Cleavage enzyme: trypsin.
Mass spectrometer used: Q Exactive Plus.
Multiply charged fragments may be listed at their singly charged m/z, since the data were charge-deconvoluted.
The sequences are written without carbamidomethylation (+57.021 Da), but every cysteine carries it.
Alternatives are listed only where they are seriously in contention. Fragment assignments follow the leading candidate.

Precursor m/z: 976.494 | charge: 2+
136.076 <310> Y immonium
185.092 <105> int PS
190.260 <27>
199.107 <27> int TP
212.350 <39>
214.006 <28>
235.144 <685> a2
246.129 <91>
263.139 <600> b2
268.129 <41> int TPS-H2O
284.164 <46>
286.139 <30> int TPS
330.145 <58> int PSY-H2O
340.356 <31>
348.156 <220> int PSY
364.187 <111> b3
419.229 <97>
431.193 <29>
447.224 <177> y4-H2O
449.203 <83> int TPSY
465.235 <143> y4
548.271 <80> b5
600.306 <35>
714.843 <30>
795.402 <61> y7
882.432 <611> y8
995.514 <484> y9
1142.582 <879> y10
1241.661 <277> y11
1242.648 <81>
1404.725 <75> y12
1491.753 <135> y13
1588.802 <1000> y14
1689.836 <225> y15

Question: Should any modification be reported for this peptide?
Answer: No, there is none to report.

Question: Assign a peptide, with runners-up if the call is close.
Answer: YVTPSYVFLSSSRPSVY (confident, 99%)

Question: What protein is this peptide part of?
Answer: Putative chlorite dismutase (NVIE_029620, A0A060HQ41), residues 109 to 125.

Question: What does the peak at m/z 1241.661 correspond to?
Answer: You are looking at y11 at m/z 1241.661, which corresponds to the last 11 residues (VFLSSSRPSVY), charge 1+.

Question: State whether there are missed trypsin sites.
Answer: Count: 0.

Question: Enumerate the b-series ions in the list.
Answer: b2, b3 and b5.